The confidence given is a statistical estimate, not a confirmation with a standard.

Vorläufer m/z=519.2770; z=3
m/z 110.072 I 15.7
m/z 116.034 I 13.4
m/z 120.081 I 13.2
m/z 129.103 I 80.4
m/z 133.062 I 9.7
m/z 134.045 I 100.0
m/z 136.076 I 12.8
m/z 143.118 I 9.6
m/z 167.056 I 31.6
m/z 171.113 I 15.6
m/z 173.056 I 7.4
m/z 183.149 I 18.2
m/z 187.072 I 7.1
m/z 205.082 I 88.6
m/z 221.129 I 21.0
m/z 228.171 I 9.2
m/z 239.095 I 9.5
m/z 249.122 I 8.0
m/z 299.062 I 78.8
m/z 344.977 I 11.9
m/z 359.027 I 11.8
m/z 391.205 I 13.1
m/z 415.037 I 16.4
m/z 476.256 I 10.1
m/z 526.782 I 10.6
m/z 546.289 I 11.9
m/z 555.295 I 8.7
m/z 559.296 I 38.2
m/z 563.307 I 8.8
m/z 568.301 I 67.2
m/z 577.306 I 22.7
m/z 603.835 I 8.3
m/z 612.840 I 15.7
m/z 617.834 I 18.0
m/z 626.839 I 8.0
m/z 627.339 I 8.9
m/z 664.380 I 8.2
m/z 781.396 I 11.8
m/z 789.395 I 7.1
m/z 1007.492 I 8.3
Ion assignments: 110.07: imm. H; 116.03: y1-H2O; 134.05: y1; 143.12: IG-CO internal; 171.11: IG internal; 187.07: y2-H2O; 205.08: y2; 221.13: b4-NH3++; 228.17: b2; 391.21: b7++; 476.26: b9++; 526.78: b10++; 568.30: b11-H2O++; 577.31: b11++; 617.83: b12-H2O++; 626.84: b12++; 627.34: b12++ isotope; 781.40: b7
Proposed peptide: KVVMGEHIGTTVVAD 0.99
Modified residues: none
Elemental formula: C67H114N18O22S
Theoretical neutral mass: 1554.8076 Da
Error: +1.0 ppm
Explained intensity: 51%
Bonds covered: 8 of 14
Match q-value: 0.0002

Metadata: Peptides were produced with trypsin as the protease. The spectra come from Q Exactive HF, and fragmentation was by HCD.